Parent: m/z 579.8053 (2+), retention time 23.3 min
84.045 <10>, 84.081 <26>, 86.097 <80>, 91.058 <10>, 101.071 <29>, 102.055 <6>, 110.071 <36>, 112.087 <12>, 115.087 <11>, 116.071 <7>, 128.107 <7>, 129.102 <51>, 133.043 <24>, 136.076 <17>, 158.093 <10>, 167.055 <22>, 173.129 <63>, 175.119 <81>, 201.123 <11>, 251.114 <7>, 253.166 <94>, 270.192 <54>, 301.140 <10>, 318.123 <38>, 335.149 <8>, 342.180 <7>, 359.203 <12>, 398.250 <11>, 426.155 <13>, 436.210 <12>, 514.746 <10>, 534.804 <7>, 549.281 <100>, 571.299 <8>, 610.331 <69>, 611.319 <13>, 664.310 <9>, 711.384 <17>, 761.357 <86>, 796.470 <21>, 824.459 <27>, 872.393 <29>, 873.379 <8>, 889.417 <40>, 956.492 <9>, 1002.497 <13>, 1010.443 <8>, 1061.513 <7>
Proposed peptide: LRQPDTIC[+57.0215]R
Confidence in the match: 0.99
Other candidates: none
Modified residues: carbamidomethylation on C8; Molecular formula: C47H83N17O15S; Calculated monoisotopic mass: 1157.5975 Da; Mass error: -1.3 ppm; Explained intensity: 70%; Protein: Uncharacterized protein (DPMN_144867, A0A9D4F405); Location: 107-115
Matched peaks: imm Q-NH3 84.045 | imm L/I 86.097 | imm Q 101.071 | imm R-NH3 112.087 | imm C(cam) 133.043 | y1-NH3 158.093 | y1 175.119 | b2-NH3 253.166 | b2 270.192 | y2-NH3 318.123 | y2 335.149 | b3 398.250 | y7-H2O^2+ 436.210 | y8-NH3^2+ 514.746 | y4 549.281 | parent-NH3^2+ 571.299 | b5 610.331 | y5 664.310 | b6 711.384 | y6 761.357 | a7 796.470 | b7 824.459 | y7-NH3 872.393 | y7 889.417

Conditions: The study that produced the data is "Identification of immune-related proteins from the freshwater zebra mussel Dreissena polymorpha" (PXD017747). Origin (species): Dreissena polymorpha. Protease for the digest: trypsin. The experiment used Q Exactive HF as its mass spectrometer.